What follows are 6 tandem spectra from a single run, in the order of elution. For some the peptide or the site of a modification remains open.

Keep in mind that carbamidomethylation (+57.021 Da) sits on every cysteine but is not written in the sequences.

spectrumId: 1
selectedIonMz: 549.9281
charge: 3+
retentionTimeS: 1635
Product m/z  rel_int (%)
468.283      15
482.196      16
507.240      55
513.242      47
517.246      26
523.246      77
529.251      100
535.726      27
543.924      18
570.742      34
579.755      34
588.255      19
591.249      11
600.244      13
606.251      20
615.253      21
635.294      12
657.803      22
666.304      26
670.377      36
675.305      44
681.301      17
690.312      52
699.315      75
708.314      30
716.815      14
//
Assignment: no peptide assigned

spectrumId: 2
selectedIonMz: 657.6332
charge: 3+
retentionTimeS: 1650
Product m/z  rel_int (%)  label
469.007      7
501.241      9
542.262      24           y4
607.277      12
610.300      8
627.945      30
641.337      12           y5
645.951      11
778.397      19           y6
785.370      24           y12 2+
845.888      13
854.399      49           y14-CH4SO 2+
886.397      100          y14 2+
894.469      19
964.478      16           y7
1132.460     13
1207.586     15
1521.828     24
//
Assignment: AQSDNM(+15.99)TDKWHVYMTK
Match probability: 90%
Error: +5.8 ppm | Share of listed intensity explained: 60%

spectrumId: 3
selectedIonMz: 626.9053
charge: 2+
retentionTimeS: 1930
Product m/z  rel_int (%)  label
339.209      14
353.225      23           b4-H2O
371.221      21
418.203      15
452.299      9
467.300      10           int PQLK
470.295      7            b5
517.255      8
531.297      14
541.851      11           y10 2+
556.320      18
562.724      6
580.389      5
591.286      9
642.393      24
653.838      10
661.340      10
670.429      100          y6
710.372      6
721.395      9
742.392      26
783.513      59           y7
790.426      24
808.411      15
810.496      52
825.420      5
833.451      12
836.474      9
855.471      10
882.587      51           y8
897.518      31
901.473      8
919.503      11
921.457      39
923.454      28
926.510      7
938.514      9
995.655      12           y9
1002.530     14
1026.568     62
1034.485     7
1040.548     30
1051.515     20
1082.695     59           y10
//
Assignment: AVSLVLPQLKGK
Match probability: 90%
Error: +3.7 ppm | Share of listed intensity explained: 36%

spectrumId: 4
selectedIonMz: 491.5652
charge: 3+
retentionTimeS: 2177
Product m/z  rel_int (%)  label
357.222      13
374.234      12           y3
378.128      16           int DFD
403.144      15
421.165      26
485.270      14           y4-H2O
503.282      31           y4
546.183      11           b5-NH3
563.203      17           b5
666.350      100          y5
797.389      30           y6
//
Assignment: ANDFDLMYEQVK
Match probability: 90%
Error: +5.7 ppm | Share of listed intensity explained: 81% | Protein: Phosphoribulokinase, chloroplastic (At1g32060, P25697)

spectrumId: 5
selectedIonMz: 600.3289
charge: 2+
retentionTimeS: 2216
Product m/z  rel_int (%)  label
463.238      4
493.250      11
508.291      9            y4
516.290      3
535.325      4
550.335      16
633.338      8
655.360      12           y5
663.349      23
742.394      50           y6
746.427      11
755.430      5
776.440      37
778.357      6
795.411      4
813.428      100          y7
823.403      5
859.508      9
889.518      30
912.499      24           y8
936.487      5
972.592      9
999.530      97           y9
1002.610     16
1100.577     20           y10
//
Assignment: VTSVASFFVSR
Match probability: 99%
Error: +7.2 ppm | Share of listed intensity explained: 60%

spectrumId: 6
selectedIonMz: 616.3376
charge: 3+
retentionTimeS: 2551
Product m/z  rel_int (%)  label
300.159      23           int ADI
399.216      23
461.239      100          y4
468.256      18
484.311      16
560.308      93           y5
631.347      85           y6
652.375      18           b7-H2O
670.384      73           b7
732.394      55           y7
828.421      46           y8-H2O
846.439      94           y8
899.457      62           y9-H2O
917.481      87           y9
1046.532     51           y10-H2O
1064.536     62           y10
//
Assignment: IASLVADIFANTAVAENK
Match probability: 99%
Error: +4.0 ppm | Share of listed intensity explained: 94%

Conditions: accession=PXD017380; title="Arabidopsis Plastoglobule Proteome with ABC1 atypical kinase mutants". Sample from Arabidopsis thaliana. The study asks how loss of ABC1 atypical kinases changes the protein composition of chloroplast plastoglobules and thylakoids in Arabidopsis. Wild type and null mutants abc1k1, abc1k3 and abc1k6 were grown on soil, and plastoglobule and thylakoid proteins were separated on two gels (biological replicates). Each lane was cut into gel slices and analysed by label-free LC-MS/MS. Sample details: strain: Col-0; time: 2.5 weeks growth; medium: soil, 16 hour photoperiod. Proteins were cut into peptides with trypsin. Instrument used: Q Exactive.